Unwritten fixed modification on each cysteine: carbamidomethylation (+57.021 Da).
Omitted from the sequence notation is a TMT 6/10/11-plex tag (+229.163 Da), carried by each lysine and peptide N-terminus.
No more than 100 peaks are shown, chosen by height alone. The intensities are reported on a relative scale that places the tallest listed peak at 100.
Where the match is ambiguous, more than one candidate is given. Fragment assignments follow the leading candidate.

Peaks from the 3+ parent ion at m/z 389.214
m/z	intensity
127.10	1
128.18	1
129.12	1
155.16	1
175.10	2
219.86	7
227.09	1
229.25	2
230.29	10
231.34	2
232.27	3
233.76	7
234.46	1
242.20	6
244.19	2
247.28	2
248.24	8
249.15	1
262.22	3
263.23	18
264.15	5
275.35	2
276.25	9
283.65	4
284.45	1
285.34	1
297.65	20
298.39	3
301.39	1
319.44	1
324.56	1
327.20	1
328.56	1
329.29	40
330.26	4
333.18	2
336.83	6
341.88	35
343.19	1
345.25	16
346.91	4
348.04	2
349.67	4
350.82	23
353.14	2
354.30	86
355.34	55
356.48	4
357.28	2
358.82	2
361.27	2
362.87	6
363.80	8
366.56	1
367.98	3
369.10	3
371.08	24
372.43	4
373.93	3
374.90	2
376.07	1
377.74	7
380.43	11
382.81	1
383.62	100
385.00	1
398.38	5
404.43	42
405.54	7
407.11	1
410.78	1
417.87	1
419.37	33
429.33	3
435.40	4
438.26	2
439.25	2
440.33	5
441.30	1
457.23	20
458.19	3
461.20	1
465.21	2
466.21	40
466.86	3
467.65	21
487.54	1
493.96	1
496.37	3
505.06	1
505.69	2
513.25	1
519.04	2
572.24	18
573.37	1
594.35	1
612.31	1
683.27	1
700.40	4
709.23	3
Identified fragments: 175.10 [y1 +R], 232.27 [y2 +G], 457.23 [y4 +QP], 572.24 [y5 +D], 700.40 [y6 +Q], 350.82 [y6^2], 466.21 [b2 +VH], 297.65 [b3^2 +Q], 709.23 [b4 +D], 467.65 [b6^2 +QP], 496.37 [b7^2 +G], 329.29 [y3 or b1], 419.37 [y7^2 or b5^2], 383.62 [precursor-18^3], 458.19 [y4+i], 573.37 [y5+i]
Top hit: VHQDQPGR
ID confidence: almost certain, 99%
Modified residues: only the fixed ones
Calculated monoisotopic mass: 1164.6203 Da
Matched intensity: 40%
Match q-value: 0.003
From protein: Atypical kinase COQ8B, mitochondrial (Coq8b, Q566J8)
Taxon: Mus musculus
Cleavage: one end was not made by the enzyme
Order taken from the database: V1-H2, Q5-P6

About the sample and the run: Derived from Mus musculus. enzyme=trypsin. Method used for fragmentation: CID. Fragment masses are of low resolution, good to about 0.5 m/z.